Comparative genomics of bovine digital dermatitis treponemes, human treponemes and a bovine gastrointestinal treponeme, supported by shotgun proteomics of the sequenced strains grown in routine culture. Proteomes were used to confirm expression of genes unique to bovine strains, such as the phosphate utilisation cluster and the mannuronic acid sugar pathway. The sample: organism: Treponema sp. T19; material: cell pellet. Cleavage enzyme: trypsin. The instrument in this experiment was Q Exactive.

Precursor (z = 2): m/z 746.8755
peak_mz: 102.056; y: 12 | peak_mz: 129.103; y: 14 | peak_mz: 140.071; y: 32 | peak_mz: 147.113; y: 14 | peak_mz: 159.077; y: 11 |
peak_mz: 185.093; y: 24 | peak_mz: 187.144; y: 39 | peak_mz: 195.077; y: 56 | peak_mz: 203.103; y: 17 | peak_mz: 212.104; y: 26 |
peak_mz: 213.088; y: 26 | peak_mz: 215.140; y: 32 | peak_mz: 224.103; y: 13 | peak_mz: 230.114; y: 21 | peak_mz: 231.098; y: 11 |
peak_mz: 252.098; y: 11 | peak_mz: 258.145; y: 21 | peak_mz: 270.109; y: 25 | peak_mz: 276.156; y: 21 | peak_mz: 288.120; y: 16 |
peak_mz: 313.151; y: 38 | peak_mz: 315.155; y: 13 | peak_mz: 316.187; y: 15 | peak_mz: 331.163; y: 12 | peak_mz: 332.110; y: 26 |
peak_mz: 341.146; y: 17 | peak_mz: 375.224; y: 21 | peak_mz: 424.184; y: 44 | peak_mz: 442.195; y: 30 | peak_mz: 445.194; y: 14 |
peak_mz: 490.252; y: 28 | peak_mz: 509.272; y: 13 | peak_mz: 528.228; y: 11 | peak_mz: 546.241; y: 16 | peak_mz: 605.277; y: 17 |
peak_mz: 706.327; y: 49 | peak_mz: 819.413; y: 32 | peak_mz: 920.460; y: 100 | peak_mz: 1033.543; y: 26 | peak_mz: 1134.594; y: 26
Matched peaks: 147.113 -> y1 | 276.156 -> y2 | 375.224 -> y3 | 490.252 -> y4 | 605.277 -> y5 | 706.327 -> y6 | 819.413 -> y7 | 920.460 -> y8 | 1033.543 -> y9 | 1134.594 -> y10 | 231.098 -> b2 | 288.120 -> b3 | 129.103 -> y1-H2O | 258.145 -> y2-H2O | 213.088 -> b2-H2O | 270.109 -> b3-H2O | 341.146 -> b4-H2O | 442.195 -> b5-H2O | 102.056 -> a1 | 203.103 -> a2 | 159.077 -> internal-TG | 187.144 -> internal-TI-CO | 212.104 -> internal-TGA-H2O | 215.140 -> internal-TI | 230.114 -> internal-TGA | 316.187 -> internal-TIT | 331.163 -> internal-TGAT | 332.110 -> internal-TDD | 445.194 -> internal-LTDD
Peptide: ETGATITLTDDVEK (confidence 99%)
Monoisotopic mass: 1491.7304 Da; Precursor mass error: +4.0 ppm; Matched intensity: 73%; Bonds covered: 12 of 13; Measured neutral mass: 1491.736 Da; Order not fixed by the main ion series: E1-T2